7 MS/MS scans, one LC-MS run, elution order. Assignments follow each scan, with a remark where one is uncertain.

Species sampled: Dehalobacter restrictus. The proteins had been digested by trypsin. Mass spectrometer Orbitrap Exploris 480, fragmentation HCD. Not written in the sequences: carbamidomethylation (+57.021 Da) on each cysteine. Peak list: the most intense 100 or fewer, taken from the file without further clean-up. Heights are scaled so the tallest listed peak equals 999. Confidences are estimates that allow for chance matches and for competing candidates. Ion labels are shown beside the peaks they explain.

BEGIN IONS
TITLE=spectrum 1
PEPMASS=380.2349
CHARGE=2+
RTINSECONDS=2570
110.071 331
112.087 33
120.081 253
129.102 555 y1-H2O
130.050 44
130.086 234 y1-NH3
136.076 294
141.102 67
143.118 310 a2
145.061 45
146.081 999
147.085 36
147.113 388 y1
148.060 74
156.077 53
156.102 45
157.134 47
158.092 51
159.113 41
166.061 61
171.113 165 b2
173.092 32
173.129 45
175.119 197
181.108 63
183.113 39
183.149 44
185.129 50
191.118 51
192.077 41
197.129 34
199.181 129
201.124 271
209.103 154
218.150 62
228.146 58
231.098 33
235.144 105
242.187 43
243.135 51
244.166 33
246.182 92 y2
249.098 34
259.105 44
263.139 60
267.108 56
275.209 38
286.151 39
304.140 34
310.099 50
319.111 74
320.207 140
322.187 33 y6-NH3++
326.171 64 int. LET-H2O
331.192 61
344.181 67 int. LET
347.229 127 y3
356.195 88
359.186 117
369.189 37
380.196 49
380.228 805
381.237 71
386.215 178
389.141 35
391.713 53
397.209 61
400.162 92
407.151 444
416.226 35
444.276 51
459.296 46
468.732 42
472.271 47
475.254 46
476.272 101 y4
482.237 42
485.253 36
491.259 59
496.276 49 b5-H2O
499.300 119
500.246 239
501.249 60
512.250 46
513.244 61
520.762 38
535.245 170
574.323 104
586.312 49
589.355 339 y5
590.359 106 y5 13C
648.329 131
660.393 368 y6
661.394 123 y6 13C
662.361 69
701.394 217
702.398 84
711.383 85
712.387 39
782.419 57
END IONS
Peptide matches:
1. VALETVK, probability 95%
Bond coverage: 6 of 6
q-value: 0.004
Source protein: endopeptidase La (lonC, A0A857DKA6)
Position in protein: 221-227

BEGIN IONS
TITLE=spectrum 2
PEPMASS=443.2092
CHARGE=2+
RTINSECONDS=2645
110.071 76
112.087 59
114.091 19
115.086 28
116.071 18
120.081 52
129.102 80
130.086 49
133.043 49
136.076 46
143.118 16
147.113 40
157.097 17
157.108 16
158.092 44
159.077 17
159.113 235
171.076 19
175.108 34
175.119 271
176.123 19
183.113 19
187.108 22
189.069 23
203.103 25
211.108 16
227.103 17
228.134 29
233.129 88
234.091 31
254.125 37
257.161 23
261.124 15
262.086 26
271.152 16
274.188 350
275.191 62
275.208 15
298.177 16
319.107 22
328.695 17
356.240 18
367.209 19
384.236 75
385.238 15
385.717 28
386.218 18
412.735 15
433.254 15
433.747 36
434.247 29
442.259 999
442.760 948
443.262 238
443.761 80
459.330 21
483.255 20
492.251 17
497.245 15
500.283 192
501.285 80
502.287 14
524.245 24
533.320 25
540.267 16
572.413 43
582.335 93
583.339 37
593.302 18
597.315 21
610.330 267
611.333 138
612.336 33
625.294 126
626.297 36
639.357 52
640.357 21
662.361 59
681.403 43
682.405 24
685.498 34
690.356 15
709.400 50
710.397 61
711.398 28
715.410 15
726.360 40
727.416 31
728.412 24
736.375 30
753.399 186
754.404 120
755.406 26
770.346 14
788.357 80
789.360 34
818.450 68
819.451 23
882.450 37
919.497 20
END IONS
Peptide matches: none found

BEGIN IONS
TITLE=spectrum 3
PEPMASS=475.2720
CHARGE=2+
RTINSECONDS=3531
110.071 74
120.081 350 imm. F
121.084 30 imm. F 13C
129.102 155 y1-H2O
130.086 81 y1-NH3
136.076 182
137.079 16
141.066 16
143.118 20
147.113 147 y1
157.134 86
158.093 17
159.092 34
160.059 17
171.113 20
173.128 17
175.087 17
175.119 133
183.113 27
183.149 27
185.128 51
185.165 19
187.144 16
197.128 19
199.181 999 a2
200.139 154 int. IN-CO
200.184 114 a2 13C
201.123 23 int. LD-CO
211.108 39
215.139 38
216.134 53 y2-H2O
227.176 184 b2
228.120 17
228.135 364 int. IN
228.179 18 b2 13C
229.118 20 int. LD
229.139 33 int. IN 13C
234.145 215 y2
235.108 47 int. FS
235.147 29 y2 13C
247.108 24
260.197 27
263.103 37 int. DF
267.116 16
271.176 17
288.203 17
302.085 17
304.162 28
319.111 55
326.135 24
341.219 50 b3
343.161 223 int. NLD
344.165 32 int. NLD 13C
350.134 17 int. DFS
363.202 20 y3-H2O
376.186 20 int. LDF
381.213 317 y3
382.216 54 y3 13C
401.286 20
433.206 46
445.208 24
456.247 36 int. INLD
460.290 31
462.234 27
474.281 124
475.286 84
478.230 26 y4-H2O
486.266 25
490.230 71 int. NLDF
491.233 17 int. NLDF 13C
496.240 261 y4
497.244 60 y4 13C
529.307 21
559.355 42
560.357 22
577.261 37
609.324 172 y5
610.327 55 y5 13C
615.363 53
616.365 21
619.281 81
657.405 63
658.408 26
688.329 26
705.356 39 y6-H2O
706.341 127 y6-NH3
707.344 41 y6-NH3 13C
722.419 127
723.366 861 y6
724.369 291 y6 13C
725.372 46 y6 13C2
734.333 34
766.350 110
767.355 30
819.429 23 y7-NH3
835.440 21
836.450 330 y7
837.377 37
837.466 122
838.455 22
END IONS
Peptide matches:
1. IINLDFSK, probability 98%
Bond coverage: 7 of 7
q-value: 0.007
Source protein: Peptide chain release factor 3 (prfC, A0A857DGZ1)
Position in protein: 399-406

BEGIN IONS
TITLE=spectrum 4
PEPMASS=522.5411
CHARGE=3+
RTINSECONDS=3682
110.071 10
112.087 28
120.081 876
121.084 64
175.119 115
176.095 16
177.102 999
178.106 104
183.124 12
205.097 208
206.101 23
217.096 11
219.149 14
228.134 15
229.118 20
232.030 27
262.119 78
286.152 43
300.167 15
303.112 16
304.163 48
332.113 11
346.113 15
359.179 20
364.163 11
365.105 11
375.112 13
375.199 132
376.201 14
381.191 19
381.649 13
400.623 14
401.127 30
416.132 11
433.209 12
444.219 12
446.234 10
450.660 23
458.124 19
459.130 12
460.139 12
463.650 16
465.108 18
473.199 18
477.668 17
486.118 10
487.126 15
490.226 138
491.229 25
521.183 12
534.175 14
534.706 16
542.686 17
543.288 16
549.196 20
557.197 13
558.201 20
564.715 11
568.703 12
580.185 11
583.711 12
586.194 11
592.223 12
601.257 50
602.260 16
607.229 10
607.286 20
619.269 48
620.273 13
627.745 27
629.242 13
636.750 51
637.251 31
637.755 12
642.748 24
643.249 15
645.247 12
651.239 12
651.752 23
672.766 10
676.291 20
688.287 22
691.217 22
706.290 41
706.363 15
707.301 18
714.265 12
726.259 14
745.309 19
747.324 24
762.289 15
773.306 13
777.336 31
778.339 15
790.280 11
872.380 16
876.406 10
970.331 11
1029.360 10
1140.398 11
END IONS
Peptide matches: no reliable match

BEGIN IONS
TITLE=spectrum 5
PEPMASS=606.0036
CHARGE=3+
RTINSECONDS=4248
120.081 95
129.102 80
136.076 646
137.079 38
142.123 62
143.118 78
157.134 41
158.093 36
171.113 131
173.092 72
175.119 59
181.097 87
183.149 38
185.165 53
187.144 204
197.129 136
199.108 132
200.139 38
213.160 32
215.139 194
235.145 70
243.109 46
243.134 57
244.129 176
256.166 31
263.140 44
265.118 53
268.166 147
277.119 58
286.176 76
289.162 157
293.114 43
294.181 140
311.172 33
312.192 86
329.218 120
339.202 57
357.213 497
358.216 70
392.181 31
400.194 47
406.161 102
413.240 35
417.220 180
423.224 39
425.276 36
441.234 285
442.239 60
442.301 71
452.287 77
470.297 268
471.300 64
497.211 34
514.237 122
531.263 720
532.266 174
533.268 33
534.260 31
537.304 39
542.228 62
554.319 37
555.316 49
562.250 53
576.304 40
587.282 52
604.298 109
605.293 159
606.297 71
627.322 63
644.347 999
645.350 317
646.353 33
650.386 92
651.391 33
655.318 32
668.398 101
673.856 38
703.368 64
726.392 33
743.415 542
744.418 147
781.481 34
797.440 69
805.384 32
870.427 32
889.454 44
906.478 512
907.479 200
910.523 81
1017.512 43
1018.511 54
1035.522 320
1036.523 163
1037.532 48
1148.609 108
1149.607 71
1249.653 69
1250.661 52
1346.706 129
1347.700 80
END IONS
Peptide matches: none found

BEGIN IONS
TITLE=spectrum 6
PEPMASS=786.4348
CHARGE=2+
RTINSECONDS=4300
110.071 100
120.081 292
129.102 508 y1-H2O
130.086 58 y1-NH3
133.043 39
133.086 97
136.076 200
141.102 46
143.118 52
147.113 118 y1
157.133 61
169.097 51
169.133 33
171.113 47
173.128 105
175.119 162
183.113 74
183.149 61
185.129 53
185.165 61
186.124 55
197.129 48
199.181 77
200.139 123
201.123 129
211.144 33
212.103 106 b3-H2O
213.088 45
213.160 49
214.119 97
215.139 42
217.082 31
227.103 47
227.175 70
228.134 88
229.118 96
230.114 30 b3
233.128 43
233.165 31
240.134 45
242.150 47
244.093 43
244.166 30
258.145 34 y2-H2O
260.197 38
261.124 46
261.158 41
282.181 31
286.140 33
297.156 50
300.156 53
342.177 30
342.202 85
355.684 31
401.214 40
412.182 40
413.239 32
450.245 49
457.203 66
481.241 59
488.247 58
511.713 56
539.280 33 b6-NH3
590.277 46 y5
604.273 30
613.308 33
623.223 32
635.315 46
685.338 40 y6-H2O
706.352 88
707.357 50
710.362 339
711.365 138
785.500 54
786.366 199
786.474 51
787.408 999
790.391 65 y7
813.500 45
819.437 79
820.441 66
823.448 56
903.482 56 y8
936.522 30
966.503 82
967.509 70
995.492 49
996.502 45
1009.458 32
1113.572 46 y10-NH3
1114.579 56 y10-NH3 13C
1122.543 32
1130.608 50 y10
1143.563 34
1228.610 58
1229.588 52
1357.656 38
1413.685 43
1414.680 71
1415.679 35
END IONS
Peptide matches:
1. GTAIVNLLSLAQDEK, probability 90%
Bond coverage: 6 of 14
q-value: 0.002
Source protein: DNA gyrase subunit A (gyrA, A0A857DF75)
Position in protein: 591-605

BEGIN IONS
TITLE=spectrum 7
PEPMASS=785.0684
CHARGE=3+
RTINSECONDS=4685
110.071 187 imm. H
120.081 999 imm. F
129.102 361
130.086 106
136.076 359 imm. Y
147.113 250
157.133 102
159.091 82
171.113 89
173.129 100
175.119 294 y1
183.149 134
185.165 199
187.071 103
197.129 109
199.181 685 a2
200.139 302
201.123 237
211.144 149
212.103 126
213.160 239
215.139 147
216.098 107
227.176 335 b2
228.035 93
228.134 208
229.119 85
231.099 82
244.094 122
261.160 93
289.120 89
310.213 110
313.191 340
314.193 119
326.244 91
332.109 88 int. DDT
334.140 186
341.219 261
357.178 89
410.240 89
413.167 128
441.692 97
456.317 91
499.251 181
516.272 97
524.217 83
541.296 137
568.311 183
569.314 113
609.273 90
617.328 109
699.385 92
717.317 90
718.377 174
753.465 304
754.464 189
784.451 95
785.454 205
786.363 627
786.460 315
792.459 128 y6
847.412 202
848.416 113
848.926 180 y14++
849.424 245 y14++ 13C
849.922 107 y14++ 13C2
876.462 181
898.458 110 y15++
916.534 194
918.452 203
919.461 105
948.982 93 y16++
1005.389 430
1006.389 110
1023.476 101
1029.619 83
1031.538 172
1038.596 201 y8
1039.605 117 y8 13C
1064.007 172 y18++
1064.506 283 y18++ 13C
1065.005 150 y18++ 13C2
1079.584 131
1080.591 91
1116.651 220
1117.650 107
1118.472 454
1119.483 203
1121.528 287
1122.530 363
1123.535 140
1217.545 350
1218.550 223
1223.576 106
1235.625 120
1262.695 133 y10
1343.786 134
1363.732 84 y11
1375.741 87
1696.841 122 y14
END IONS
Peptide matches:
1. ILDDTVSDMTSHFVYLLIDR, probability 90%
Bond coverage: 9 of 19
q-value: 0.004
Source protein: ATP synthase subunit delta (atpH, A0A857DLY1)
Position in protein: 65-84